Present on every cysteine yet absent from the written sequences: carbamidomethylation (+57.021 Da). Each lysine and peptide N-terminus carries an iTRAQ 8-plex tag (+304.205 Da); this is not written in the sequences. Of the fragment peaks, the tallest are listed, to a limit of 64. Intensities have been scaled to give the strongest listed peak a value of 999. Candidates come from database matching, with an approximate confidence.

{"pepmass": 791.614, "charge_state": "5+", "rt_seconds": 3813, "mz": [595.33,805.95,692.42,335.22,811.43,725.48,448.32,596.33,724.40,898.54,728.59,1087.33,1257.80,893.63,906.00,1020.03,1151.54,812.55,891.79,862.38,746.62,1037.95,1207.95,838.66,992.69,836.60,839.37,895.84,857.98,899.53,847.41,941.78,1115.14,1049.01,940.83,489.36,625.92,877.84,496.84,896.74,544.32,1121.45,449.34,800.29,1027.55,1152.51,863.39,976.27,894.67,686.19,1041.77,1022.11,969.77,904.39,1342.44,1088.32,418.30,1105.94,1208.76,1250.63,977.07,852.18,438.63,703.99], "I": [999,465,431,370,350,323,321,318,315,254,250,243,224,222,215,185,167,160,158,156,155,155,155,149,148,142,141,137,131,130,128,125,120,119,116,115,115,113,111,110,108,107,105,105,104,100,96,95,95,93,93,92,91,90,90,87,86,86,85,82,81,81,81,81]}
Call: LALGSFVEEYNNKVQLVGLDEESSEFICR
Probability correct: 0.99
Runners-up: none in contention
Molecular formula: C161[13C]14H277N43[15N]2O56S
Calculated mass: 3953.0342 Da
Backbone bonds with an ion: 16 of 28
Measured neutral mass: 3953.034 Da
Assigned peaks:
  335.22 y2
  418.30 b1
  448.32 y3
  449.34 y3 13C
  489.36 b2
  595.33 y4
  596.33 y4 13C
  724.40 y5
  746.62 b5
  811.43 y6
  812.55 y6 13C
  891.79 y15^2+
  893.63 b6
  894.67 b6 13C
  898.54 y7
  899.53 y7 13C
  992.69 b7
  1027.55 y8
  1087.33 b14^2+
  1151.54 b15^2+
  1207.95 b16^2+
  1342.44 b19^2+

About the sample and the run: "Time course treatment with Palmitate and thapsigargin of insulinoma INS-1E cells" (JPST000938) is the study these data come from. Taxon: Rattus rattus. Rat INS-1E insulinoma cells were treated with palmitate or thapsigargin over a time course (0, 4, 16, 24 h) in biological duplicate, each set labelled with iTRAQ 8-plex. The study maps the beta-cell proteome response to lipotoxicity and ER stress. Recorded for this sample: material: INS-1E insulinoma cells; strain: INS-1E. For digestion, trypsin was used. Spectra were recorded on LTQ Orbitrap Velos using CID fragmentation. The fragment scans are low resolution (about ±0.5 m/z).